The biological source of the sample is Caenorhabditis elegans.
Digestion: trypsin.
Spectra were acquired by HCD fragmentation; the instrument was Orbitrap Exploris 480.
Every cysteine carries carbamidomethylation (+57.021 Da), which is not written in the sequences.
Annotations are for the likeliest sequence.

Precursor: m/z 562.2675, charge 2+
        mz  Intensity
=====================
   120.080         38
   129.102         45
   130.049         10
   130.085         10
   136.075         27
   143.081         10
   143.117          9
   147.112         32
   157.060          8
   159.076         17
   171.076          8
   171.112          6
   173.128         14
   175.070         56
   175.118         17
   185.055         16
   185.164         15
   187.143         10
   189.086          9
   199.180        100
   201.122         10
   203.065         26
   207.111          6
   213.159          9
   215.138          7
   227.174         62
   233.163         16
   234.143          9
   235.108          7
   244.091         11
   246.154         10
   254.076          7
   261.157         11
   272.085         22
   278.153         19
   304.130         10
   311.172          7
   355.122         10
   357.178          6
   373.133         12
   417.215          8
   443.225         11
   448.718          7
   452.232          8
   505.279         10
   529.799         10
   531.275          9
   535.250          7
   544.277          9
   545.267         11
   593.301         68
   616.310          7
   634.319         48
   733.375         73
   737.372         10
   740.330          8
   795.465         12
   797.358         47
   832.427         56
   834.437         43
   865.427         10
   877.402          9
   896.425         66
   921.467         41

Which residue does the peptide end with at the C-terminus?
Lysine, i.e. K.

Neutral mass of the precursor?
The value is 1122.520 Da, the product of (m/z − 1.00728) and 2.

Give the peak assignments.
{"y(1)-H2O": 129.102, "y(1)-NH3": 130.085, "y(1)": 147.112, "a(2)": 175.070, "b(2)-H2O": 185.055, "b(2)": 203.065, "b(3)-H2O": 272.085, "y(2)": 278.153, "int. ENL": 357.178, "b(4)-H2O": 373.133, "y(8)-H2O 2+": 452.232, "y(4)": 505.279, "y(5)-H2O": 616.310, "y(5)": 634.319, "y(7)": 834.437, "y(8)": 921.467}

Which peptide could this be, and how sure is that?
DSSTVENLMK
Conf.: confident, 99%
Lower-ranked matches: nothing close

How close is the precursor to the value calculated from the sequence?
The calculated value is m/z 562.2686, and the resulting error is -2.0 ppm.